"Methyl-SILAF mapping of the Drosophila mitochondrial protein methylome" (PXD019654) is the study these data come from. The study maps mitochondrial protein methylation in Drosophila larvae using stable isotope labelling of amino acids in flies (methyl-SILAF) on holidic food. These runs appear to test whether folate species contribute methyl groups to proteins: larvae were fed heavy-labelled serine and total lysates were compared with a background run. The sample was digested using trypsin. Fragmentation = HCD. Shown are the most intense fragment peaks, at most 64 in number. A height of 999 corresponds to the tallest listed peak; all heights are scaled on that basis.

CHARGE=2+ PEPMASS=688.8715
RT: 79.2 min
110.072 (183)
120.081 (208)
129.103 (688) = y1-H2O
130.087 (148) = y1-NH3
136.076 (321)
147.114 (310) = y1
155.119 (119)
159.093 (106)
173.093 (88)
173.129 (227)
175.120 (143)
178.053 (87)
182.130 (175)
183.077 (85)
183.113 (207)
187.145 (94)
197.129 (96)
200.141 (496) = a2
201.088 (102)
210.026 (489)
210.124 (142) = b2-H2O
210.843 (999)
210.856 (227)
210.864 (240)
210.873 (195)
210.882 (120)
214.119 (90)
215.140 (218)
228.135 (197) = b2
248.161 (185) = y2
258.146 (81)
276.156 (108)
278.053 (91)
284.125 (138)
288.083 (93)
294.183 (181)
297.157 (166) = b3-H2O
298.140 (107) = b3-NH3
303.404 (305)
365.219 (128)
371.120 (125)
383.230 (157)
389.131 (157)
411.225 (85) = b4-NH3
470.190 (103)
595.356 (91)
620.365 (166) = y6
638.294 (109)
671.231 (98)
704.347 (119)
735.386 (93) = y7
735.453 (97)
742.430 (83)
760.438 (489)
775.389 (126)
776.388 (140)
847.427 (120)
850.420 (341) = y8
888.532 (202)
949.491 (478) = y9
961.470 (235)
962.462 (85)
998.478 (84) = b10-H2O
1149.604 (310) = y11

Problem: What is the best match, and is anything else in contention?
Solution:
  QVSIVDDGTTITK	99%
Probable co-eluting peptide: DGDTVKPGQALFK, 2+, precursor 688.37. Ions: b3 288.083, y2 294.183, b4 389.131, y7 760.438, y8 888.532